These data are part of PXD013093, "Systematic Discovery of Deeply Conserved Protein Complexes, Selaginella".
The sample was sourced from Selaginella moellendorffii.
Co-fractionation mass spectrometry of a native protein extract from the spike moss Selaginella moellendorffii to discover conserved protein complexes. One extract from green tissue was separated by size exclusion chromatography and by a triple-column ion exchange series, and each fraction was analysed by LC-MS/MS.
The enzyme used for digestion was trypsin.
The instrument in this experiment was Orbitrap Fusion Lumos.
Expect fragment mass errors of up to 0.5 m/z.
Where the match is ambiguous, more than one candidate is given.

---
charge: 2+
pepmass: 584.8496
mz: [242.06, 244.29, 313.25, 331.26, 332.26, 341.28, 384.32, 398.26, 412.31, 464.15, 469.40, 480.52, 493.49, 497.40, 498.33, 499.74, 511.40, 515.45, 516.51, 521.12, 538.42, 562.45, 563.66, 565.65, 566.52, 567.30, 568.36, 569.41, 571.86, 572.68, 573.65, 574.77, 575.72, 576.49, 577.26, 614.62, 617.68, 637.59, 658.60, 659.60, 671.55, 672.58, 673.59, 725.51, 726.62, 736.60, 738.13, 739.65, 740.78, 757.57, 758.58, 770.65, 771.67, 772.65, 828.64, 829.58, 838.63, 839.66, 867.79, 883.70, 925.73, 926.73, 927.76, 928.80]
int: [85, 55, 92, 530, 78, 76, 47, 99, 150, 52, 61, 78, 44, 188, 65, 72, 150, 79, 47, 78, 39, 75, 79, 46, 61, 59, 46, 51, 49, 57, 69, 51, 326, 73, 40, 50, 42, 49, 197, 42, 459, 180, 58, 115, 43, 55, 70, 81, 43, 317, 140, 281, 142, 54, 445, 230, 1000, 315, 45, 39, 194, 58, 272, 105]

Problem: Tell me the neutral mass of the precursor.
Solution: 1167.685 Da, where the mass equals 2 times (m/z − 1.00728).

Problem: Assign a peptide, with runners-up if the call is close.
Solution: AGIVAVDVISPK
Probability: 0.99

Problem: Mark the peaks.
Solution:
m/z 244.29: y2+
m/z 331.26: y3+
m/z 658.60: y6+
m/z 757.57: y7+
m/z 828.64: y8+
m/z 927.76: y9+
m/z 242.06: b3+
m/z 341.28: b4+
m/z 412.31: b5+
m/z 511.40: b6+
m/z 725.51: b8+
m/z 838.63: b9+
m/z 925.73: b10+
m/z 739.65: y7-H2O+
m/z 493.49: b6-H2O+
m/z 384.32: a5+
m/z 313.25: a4+ or y3-H2O+
m/z 575.72: prec-H2O++
m/z 659.60: y6+ 13C
m/z 726.62: b8+ 13C
m/z 740.78: y7-H2O+ 13C
m/z 758.58: y7+ 13C
m/z 829.58: y8+ 13C
m/z 839.66: b9+ 13C
m/z 926.73: b10+ 13C
m/z 928.80: y9+ 13C

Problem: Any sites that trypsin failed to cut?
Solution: None were missed.

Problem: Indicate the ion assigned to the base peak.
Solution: It is b9+ at m/z 838.63: the first 9 residues (AGIVAVDVI), charge 1+.

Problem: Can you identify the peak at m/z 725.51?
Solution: Peak m/z 725.51 -> b8+: the first 8 residues (AGIVAVDV), charge 1+.